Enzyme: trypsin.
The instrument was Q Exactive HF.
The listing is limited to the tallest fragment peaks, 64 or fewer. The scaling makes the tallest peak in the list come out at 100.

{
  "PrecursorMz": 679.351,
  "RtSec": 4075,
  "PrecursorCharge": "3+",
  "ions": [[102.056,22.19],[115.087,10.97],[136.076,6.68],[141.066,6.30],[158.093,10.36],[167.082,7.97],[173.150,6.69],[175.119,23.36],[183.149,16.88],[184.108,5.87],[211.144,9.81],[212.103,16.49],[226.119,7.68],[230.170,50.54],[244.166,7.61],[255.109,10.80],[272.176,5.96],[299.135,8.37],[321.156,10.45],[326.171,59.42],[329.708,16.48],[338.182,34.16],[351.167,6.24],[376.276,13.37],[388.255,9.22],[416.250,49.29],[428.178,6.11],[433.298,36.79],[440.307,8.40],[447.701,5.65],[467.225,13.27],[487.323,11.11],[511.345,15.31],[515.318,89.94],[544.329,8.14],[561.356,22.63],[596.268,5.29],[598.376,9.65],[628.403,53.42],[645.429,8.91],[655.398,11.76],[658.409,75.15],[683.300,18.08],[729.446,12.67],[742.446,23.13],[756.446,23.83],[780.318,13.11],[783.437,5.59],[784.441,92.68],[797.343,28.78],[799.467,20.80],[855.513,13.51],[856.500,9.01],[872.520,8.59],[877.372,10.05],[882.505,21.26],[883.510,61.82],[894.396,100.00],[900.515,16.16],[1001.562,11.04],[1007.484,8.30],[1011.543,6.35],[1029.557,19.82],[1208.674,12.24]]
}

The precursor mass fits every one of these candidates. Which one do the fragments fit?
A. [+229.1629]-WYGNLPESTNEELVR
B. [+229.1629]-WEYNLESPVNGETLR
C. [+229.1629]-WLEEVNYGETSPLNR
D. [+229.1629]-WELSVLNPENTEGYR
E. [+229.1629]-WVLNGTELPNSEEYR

E = [+229.1629]-WVLNGTELPNSEEYR. Matched b and y ions stand at 2 for A, 2 for B, 2 for C, 3 for D and 16 for E.

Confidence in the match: high
Labelled peaks:
175.119 → y1
338.182 → y2
467.225 → y3
596.268 → y4
683.300 → y5
797.343 → y6
894.396 → y7
447.701 → y7(2+)
1007.484 → y8
416.250 → b1
515.318 → b2
628.403 → b3
742.446 → b4
799.467 → b5
900.515 → b6
1029.557 → b7
158.093 → y1-17
321.156 → y2-17
780.318 → y6-17
877.372 → y7-17
882.505 → b6-18
1011.543 → b7-18
388.255 → a1
487.323 → a2
872.520 → a6
1001.562 → a7
183.149 → int LP-28
184.108 → int PN-28
211.144 → int LP
212.103 → int PN
299.135 → int PNS
428.178 → int PNSE
102.056 → imm(E)
136.076 → imm(Y)
230.170 → cleaved tag